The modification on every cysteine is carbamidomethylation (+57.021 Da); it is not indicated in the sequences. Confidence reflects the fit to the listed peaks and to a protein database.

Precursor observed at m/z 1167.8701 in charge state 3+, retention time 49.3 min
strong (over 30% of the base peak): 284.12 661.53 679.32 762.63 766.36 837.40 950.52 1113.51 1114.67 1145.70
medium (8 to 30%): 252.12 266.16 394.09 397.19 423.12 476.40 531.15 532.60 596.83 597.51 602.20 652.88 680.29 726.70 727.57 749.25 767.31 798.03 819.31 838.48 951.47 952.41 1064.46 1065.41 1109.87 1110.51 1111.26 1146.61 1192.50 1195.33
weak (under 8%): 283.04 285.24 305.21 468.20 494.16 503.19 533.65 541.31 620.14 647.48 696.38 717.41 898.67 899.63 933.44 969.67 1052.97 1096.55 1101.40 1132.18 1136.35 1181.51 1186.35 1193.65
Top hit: HNAAHAFSDLQEMAASDCFDAVYIASPNALHK
How sure: 99%
Close rivals: -
Mods: only the fixed ones; Molecular formula: C152H225N43O49S2; Precursor mass error: +0.2 ppm; Intensity explained: 75%; Backbone bonds with an ion: 22 of 31; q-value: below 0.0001; Protein: scyllo-inositol 2-dehydrogenase (NADP(+)) IolU (iolU, O05265); Position in protein: 46-77
Matched peaks:
b(2) 252.12
b(5)(2+) or y(2)-H2O 266.16
y(2) 284.12
b(4) 394.09
y(3) 397.19
y(4) 468.20
b(9)(2+) 476.40
a(5) 503.19
b(5) 531.15
b(10)(2+) 532.60
b(11)(2+) 596.83
b(6) 602.20
b(12)(2+) 661.53
y(6) 679.32
y(6) M+1 680.29
b(13)(2+) 726.70
b(7) 749.25
b(14)(2+) 762.63
y(7) 766.36
y(7) M+1 767.31
b(15)(2+) 798.03
b(8)-NH3 or y(8)-H2O 819.31
y(8) 837.40
y(8) M+1 838.48
y(9) 950.52
b(10) 1064.46
y(10)-NH3 1096.55
b(20)(2+) 1109.87
y(10) 1113.51
y(10) M+1 1114.67
b(21)(2+) 1145.70
b(11) 1192.50
b(11) M+1 1193.65
b(22)(2+) 1195.33

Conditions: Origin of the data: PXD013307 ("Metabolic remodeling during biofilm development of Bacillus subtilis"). Sample source (organism): Bacillus subtilis subsp. subtilis NCIB 3610 = ATCC 6051 = DSM 10. Recorded for this sample: strain: NCIB 3610; material: pellicle biofilm cells; time: 32 h. Digest: trypsin. Fragmentation was carried out by HCD. MS2 resolution: low (0.5 m/z tolerance).